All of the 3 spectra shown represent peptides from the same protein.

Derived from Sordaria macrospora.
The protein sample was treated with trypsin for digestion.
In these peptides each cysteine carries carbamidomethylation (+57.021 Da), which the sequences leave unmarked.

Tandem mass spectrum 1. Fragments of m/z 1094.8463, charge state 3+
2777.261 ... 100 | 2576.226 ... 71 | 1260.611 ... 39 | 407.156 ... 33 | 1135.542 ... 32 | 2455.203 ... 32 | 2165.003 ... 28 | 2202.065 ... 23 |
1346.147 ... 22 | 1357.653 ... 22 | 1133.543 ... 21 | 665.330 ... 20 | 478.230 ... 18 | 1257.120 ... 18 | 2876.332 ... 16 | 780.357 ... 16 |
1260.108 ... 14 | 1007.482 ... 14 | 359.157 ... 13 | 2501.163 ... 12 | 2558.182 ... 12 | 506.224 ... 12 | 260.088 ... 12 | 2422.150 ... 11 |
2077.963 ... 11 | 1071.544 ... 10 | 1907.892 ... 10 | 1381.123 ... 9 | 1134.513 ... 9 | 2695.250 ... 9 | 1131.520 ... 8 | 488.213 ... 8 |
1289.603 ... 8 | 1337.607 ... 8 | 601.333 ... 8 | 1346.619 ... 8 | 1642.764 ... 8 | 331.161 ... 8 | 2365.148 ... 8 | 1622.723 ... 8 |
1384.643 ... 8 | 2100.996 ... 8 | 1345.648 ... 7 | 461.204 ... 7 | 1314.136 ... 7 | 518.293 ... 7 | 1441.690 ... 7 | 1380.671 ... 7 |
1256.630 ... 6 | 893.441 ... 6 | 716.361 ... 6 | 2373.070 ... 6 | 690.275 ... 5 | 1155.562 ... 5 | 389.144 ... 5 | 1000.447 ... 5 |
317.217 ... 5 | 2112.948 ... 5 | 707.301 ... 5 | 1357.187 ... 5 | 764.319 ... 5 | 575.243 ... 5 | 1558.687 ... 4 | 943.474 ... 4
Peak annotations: 260.088 is SGD internal, 317.217 is y3, 359.157 is SGDV internal, 389.144 is b4-H2O, 407.156 is b4, 478.230 is a5, 488.213 is b5-H2O, 506.224 is b5, 518.293 is y5, 575.243 is b6-H2O, 601.333 is y6-CH4SO, 665.330 is y6, 690.275 is b7-NH3, 707.301 is b7, 716.361 is y7-CH4SO, 764.319 is b8, 780.357 is y7, 893.441 is y8, 1000.447 is b11-NH3, 1007.482 is y9, 1071.544 is y11-CH4SO, 1133.543 is y22++, 1135.542 is y11, 1260.108 is y25++, 1260.611 is y25++ isotope, 1337.607 is y13, 1345.648 is y27++, 1346.147 is y27++ isotope, 1357.653 is b15-H2O, 1622.723 is y16, 1642.764 is b17-H2O, 1907.892 is y18, 2077.963 is y20, 2165.003 is y21, 2202.065 is y22-CH4SO, 2365.148 is y23, 2373.070 is b25-NH3, 2422.150 is y24, 2455.203 is y25-CH4SO, 2501.163 is y25-H2O, 2558.182 is y26-H2O, 2576.226 is y26, 2777.261 is y28, 2876.332 is y29
Putative peptide: FSGDVSNGPGVTSGLREPTSSDGANIDM[+15.9949]SNIGK
Est. probability: 99%

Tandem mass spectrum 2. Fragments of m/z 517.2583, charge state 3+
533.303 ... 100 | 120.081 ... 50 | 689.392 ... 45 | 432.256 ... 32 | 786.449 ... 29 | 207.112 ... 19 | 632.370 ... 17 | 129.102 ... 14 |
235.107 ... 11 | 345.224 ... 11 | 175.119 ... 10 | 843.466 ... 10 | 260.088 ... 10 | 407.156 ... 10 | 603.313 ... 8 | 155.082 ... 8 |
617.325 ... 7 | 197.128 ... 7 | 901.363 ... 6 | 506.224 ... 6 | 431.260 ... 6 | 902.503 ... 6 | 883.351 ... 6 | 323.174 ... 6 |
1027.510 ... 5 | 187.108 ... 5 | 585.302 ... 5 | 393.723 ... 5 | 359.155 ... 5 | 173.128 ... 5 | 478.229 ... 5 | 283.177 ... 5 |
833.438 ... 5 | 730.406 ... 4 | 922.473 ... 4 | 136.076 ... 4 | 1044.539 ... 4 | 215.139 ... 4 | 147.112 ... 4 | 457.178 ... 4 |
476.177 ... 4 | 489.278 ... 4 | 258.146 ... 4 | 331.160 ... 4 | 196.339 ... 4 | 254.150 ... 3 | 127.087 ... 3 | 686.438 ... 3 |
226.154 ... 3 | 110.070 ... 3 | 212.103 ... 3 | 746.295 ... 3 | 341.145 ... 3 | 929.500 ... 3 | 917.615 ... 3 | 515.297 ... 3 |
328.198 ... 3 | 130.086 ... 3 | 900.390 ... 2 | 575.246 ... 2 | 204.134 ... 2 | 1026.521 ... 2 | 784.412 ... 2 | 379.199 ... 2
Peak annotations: 120.081 is immonium F, 127.087 is GP-CO internal, 155.082 is GP internal, 175.119 is y1, 187.108 is VS internal, 207.112 is a2, 212.103 is GPG internal, 235.107 is b2, 254.150 is PGV internal, 258.146 is GVT internal, 260.088 is SGD internal, 328.198 is y3-NH3, 345.224 is y3, 359.155 is SGDV internal, 393.723 is y8++, 407.156 is b4, 432.256 is y4, 478.229 is a5, 506.224 is b5, 515.297 is y5-H2O, 533.303 is y5, 575.246 is b6-H2O, 632.370 is y6, 689.392 is y7, 786.449 is y8, 843.466 is y9, 900.390 is b10-H2O, 901.363 is b10-NH3, 1026.521 is y11-H2O, 1027.510 is y11-NH3, 1044.539 is y11
Putative peptide: FSGDVSNGPGVTSGLR
Est. probability: 99%

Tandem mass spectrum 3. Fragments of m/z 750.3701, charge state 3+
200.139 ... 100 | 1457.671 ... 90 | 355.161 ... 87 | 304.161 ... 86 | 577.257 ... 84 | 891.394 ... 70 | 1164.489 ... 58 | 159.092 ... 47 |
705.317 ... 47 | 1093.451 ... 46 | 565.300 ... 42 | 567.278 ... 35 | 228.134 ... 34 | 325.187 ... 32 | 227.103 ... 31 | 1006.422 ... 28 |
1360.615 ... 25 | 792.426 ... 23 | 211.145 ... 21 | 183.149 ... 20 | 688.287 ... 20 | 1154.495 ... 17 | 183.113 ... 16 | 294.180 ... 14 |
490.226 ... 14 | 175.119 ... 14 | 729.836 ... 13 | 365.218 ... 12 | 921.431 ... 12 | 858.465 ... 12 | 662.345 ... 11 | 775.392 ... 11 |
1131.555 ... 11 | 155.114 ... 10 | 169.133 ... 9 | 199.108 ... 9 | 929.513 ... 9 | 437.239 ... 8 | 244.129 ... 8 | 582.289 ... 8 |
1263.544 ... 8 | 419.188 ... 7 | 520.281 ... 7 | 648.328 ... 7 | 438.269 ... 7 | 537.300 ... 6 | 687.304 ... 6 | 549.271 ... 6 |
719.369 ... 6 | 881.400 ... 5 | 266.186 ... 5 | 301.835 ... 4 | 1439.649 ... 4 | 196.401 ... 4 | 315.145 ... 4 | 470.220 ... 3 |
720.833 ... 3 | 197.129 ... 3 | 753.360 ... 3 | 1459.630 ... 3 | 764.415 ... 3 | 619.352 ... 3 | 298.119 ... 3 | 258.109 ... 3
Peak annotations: 159.092 is immonium W, 169.133 is PV-CO internal, 175.119 is y1, 183.149 is LP-CO internal, 197.129 is PV internal, 199.108 is PE-CO internal, 200.139 is a2, 211.145 is LP internal, 227.103 is PE internal, 228.134 is b2, 258.109 is EQ internal, 294.180 is PPV internal, 304.161 is y2, 315.145 is WQ internal, 325.187 is b3, 355.161 is PEQ internal, 365.218 is PPVA internal, 419.188 is y3, 437.239 is PLPE internal, 438.269 is b4, 490.226 is y4, 565.300 is PLPEQ internal, 567.278 is PPVASD internal, 577.257 is y5, 687.304 is y6-H2O, 688.287 is y6-NH3, 705.317 is y6, 775.392 is b7-NH3, 792.426 is b7, 891.394 is y7, 1006.422 is y8, 1093.451 is y9, 1164.489 is y10, 1360.615 is y12, 1439.649 is y13-H2O, 1457.671 is y13
Putative peptide: NLPLPEQPPVASDWQSADER
Est. probability: 99%

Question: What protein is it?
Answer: Uncharacterized protein (SMACR_07838, A0A8S8ZTI9).

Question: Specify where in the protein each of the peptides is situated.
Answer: NLPLPEQPPVASDWQSADER (81-100), FSGDVSNGPGVTSGLR (109-124), FSGDVSNGPGVTSGLREPTSSDGANIDMSNIGK (109-141).

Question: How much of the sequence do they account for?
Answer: Coverage = 53/149 residues = 36%.